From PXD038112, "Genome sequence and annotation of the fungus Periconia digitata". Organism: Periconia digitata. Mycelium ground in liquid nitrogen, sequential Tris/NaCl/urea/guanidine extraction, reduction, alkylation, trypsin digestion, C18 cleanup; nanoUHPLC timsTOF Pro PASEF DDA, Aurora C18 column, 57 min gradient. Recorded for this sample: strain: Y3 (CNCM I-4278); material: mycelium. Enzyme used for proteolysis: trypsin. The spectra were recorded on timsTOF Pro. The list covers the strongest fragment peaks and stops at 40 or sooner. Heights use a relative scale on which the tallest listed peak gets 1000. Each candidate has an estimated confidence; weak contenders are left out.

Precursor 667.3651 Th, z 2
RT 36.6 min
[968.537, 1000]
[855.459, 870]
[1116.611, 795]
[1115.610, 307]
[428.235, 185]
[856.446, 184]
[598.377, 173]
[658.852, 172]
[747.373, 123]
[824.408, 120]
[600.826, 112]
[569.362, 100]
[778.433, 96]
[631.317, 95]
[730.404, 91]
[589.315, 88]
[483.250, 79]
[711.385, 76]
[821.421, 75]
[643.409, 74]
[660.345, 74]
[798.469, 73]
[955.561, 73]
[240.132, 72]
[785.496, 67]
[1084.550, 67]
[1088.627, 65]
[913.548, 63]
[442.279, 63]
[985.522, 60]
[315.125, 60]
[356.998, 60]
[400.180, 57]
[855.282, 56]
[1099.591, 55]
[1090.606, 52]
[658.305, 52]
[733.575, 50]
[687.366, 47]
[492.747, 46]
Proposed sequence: KLDVIGNDLFIS (confidence 0.55)
Annotation: [(569.36, "b5"), (855.46, "b8"), (428.24, "b8²⁺"), (968.54, "b9"), (1115.61, "b10"), (747.37, "y7-H2O"), (658.85, "parent-NH3²⁺"), (400.18, "internal IGND")]